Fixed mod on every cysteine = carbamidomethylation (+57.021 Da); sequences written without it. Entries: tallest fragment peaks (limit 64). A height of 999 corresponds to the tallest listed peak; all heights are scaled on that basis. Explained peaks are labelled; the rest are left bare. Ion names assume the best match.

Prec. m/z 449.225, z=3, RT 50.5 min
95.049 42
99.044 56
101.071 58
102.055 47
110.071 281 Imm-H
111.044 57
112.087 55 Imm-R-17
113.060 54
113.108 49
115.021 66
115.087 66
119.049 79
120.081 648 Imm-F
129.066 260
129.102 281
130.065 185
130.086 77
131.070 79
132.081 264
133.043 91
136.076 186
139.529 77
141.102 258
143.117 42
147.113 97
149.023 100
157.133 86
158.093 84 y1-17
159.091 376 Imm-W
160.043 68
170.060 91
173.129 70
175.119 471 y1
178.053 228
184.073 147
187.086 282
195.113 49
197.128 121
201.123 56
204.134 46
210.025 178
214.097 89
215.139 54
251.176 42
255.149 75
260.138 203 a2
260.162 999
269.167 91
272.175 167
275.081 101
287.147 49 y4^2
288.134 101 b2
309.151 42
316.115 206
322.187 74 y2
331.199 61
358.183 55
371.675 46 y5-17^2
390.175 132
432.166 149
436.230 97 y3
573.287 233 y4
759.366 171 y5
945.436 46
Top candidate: TWIWWHNFR (confident)
Modifications: none; Chemical formula: C68H84N18O12; Explained intensity: 31%; Backbone bonds with an ion: 6 of 8; Order not shown by the fragments: T1-W2, I3-W4

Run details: Sampled organism(s): Xenopus laevis. Sample details: material: oocyte lysate, cross-linked, size-exclusion void-volume fractions; time: stage II oocyte. Digestion of the proteins employed trypsin. The experiment used Q Exactive as its mass spectrometer.